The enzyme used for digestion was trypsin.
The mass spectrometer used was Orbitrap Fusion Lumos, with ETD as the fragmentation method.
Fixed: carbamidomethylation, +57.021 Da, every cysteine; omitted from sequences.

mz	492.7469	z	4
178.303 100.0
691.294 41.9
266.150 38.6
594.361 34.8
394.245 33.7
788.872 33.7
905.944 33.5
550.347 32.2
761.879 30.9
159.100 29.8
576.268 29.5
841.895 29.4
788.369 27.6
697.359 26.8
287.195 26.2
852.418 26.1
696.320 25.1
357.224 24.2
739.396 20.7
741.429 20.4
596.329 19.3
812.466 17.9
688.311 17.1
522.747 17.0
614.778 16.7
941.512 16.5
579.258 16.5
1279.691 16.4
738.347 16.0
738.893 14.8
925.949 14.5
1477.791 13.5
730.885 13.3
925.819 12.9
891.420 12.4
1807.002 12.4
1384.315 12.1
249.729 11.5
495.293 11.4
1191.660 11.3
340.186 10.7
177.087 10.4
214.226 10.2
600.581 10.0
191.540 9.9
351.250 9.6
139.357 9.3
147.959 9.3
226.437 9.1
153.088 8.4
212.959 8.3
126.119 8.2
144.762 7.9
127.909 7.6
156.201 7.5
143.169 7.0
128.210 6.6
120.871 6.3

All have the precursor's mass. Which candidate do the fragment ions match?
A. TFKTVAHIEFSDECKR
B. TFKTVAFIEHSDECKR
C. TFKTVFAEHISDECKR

Best fit: C
Matched c and z ions per candidate: 18 for A, 20 for B and 23 for C.

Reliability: high, 99%
Peak assignments: z5 691.294; c2 266.150; c5 594.361; c3 394.245; z13²⁺ isotope 788.872; c15²⁺ 905.944; c13²⁺ 761.879; z1 159.100; z4 576.268; c14²⁺ 841.895; z13²⁺ 788.369; c12²⁺ 697.359; z2 287.195; z14²⁺ 852.418; c6 741.429; c10²⁺ 596.329; c7 812.466; z11²⁺ 688.311; z10²⁺ 614.778; c8 941.512; z9²⁺ 579.258; z15²⁺ 925.949; c4 495.293; c10 1191.660